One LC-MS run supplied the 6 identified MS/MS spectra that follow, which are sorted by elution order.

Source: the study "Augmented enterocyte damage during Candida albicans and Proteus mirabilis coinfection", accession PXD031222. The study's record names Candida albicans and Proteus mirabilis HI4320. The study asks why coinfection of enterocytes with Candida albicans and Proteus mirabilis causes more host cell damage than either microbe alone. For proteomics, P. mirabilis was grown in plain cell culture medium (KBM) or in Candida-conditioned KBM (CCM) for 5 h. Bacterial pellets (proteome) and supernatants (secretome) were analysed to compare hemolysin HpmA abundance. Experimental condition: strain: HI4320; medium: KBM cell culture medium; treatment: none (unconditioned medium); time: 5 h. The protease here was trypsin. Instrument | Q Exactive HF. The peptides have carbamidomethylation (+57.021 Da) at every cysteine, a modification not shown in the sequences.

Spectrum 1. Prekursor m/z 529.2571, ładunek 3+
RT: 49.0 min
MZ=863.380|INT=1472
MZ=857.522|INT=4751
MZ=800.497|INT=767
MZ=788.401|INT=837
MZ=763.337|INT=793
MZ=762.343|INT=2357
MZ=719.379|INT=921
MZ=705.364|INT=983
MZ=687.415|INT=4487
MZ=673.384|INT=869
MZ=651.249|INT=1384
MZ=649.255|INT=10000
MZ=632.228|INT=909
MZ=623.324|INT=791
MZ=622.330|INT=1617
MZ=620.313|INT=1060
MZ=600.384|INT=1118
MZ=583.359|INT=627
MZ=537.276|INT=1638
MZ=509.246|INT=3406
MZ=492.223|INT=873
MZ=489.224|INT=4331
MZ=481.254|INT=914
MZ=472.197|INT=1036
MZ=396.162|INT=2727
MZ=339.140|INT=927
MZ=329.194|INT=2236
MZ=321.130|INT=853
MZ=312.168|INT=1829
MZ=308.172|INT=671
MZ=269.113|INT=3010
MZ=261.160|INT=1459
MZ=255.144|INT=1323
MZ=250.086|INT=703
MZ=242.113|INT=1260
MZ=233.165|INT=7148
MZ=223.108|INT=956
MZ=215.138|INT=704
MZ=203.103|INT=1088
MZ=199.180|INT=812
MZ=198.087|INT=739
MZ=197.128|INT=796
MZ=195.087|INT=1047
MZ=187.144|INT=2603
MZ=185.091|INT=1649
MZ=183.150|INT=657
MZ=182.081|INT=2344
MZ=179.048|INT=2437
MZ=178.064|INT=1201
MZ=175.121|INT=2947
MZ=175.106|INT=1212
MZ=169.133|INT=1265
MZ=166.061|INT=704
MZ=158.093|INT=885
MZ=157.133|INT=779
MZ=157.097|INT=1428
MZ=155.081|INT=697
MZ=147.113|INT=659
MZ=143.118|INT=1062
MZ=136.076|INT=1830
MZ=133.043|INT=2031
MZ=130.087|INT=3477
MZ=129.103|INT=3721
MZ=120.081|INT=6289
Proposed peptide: SNHGLLTTICCGPR (confident)
Molecular formula: C64H108N22O21S2
Backbone bonds with an ion: 10 of 13
From protein: Glycerol kinase (glpK, B4F166)
What each peak is:
imm(C(cam))	133.04
y1-NH3	158.09
y1	175.12
y2-NH3	255.14
internal-HGL	308.17
y3-NH3	312.17
b3-H2O	321.13
y3	329.19
b3	339.14
b4	396.16
y4-NH3	472.20
a5	481.25
y4	489.22
b5-NH3	492.22
b5	509.25
b6	622.33
y5-NH3	632.23
y5	649.26
b7-H2O	705.36
y6	762.34
y7	863.38

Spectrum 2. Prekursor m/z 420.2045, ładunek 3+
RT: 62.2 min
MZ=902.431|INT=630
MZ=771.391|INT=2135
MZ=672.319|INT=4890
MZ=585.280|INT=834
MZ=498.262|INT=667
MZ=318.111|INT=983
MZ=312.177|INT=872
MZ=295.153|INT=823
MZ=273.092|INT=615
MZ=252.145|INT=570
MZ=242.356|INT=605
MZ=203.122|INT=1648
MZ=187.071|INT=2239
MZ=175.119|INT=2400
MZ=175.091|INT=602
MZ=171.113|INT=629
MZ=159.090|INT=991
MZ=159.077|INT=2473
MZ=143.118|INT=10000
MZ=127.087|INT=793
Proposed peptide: GIDAMVSSWHR (confident)
Molecular formula: C54H83N17O16S
Backbone bonds with an ion: 7 of 10
From protein: Branched-chain-amino-acid aminotransferase (ilvE, B4F1U2)
What each peak is:
a2	143.12
internal-DA-CO	159.08
imm(W)	159.09
b2	171.11
y1	175.12
internal-DA	187.07
y2-NH3	295.15
y2	312.18
internal-DAM	318.11
y3	498.26
y5	672.32
y6	771.39
y7	902.43

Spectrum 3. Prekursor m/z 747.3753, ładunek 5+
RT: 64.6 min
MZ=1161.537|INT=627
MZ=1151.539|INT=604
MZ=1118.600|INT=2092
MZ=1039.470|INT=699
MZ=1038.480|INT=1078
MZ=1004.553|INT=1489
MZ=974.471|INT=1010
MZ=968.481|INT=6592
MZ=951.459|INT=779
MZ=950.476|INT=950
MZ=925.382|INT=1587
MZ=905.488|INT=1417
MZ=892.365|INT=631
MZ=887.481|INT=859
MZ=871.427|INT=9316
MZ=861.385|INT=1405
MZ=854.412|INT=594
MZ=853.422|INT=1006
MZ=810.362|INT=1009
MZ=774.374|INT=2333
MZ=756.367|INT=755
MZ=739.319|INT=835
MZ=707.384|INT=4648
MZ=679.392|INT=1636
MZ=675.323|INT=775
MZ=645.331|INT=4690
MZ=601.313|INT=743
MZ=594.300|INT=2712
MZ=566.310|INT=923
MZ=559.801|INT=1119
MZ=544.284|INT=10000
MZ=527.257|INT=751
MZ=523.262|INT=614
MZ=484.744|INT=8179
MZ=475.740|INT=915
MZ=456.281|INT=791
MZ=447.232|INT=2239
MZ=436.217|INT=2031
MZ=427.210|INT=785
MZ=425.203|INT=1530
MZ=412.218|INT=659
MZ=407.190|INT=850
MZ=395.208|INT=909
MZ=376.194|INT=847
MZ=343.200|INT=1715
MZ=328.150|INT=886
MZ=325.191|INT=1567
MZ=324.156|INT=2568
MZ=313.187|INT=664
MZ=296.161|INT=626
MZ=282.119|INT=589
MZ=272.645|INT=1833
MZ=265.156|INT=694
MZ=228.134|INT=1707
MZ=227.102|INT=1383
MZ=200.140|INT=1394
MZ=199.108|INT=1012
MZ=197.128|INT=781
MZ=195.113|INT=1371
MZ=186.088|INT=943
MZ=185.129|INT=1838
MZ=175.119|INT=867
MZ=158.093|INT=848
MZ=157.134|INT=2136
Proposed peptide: LAQSGHLPTVNLNASTGVSNSHNHGSALPPETPANSR (fairly confident)
Molecular formula: C156H250N52O55
Backbone bonds with an ion: 15 of 36
From protein: Outer membrane protein TolC (tolC, B4EW37)
What each peak is:
a2	157.13
y1-NH3	158.09
y1	175.12
b2	185.13
internal-NA	186.09
internal-PP	195.11
internal-PT	199.11
internal-NL-CO	200.14
internal-PE	227.10
internal-NL	228.13
y5^2+	272.65
internal-SGH	282.12
b3-NH3	296.16
b3	313.19
internal-PPE	324.16
internal-PET	328.15
y3	376.19
internal-PTVN	412.22
internal-PPET	425.20
y8-H2O^2+	427.21
y8^2+	436.22
y4	447.23
y9-H2O^2+	475.74
y9^2+	484.74
y5-NH3	527.26
y5	544.28
b11^2+	559.80
b6	594.30
y6	645.33
a7	679.39
b7	707.38
y7-H2O	756.37
y7	774.37
y8-H2O	853.42
y8	871.43
b9-H2O	887.48
b9	905.49
y9-H2O	950.48
y9-NH3	951.46
y9	968.48
b10	1004.55
b11	1118.60
Probably mixed in: LTQLLDAGM[Oxidation]NVM[Oxidation]R [z=2] - b3 343.20, b4 456.28, y6 739.32, y7 810.36, y8 925.38

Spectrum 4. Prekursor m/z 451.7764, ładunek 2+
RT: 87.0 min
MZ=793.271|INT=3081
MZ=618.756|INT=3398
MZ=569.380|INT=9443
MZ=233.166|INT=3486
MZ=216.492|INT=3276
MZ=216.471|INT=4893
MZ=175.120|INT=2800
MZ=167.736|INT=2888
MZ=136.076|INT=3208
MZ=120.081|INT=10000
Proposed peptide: YGIPALLR (fairly confident)
Molecular formula: C43H71N11O10
Backbone bonds with an ion: 2 of 7
From protein: Short-chain dehydrogenase (PMI1819, B4EZQ8)
What each peak is:
imm(Y)	136.08
y1	175.12
y5	569.38

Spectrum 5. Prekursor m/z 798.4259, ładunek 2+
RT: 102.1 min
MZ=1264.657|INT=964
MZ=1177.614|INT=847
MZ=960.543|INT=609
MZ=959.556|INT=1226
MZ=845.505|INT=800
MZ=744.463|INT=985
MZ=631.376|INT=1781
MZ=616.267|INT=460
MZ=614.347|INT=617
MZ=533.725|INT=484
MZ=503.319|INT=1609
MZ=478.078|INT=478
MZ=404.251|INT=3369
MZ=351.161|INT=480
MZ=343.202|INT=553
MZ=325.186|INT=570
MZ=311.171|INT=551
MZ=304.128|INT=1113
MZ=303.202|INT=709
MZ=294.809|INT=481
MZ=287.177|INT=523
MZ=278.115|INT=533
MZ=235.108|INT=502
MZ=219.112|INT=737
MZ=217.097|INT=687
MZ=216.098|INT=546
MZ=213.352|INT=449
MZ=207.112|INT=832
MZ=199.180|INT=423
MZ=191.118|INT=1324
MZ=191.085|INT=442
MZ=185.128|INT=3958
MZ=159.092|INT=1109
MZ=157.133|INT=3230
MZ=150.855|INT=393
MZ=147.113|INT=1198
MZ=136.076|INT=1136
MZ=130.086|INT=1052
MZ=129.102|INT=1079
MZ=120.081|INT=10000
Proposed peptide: IAFSSMNTIQVTGVK (confident)
Molecular formula: C70H118N18O22S
Backbone bonds with an ion: 11 of 14
From protein: DNA-damage-inducible protein (PMI1958, B4F0H6)
What each peak is:
imm(F)	120.08
y1-H2O	129.10
y1-NH3	130.09
y1	147.11
a2	157.13
b2	185.13
internal-AF-CO	191.12
internal-FS-CO	207.11
internal-NT	216.10
internal-FS-H2O	217.10
internal-AF	219.11
internal-FS	235.11
y3	303.20
y4	404.25
y5	503.32
y6-NH3	614.35
y6	631.38
y7	744.46
y8	845.51
y9	959.56
y11	1177.61
y12	1264.66

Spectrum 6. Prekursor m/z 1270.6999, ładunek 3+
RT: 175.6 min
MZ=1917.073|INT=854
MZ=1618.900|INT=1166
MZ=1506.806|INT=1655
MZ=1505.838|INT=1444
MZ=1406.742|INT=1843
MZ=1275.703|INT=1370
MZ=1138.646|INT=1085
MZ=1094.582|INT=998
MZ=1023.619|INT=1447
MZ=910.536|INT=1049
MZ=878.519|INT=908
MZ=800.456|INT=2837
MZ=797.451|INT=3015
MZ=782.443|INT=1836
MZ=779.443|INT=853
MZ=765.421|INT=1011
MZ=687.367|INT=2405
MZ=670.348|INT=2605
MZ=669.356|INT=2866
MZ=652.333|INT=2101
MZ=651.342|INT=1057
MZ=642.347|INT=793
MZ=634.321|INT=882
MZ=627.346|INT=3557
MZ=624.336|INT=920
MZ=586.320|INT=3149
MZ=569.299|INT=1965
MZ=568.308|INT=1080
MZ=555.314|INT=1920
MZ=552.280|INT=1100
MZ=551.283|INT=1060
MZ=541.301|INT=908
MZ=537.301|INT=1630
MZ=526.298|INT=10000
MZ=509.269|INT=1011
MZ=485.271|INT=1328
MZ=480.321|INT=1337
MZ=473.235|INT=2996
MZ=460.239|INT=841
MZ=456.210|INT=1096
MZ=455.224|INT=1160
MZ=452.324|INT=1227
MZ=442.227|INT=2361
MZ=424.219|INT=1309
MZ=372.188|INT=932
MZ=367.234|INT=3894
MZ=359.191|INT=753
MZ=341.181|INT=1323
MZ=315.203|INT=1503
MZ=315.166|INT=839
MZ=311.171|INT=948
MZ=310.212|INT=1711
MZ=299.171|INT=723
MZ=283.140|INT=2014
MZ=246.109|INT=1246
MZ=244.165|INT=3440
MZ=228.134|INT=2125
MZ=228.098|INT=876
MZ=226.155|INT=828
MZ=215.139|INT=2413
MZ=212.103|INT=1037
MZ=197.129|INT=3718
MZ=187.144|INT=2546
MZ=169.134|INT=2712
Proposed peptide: TITGSLNIPVIGIGAGNVTDGQILVMHDLLGLTPNAPK (fairly confident)
Molecular formula: C169H285N45O52S
Backbone bonds with an ion: 16 of 37
From protein: 3-methyl-2-oxobutanoate hydroxymethyltransferase (panB, B4EUD3)
What each peak is:
a2	187.14
b2-H2O	197.13
internal-PN	212.10
b2	215.14
y2-H2O	226.16
internal-TGS-H2O	228.10
internal-LN	228.13
y2	244.17
internal-TGS	246.11
internal-PNA	283.14
internal-GQI	299.17
internal-IPV	310.21
internal-SLN	315.17
y3	315.20
internal-ITGS	359.19
internal-PVIG	367.23
internal-GSLN	372.19
b5-H2O	442.23
b5	460.24
internal-PVIGI	480.32
y5-NH3	509.27
y5	526.30
b6-H2O	555.31
y6	627.35
b7-H2O	669.36
b7	687.37
y8-H2O	779.44
b8-H2O	782.44
y8	797.45
b8	800.46
y9	910.54
y10	1023.62
y11	1138.65
y12	1275.70
y13	1406.74
y15	1618.90
y18	1917.07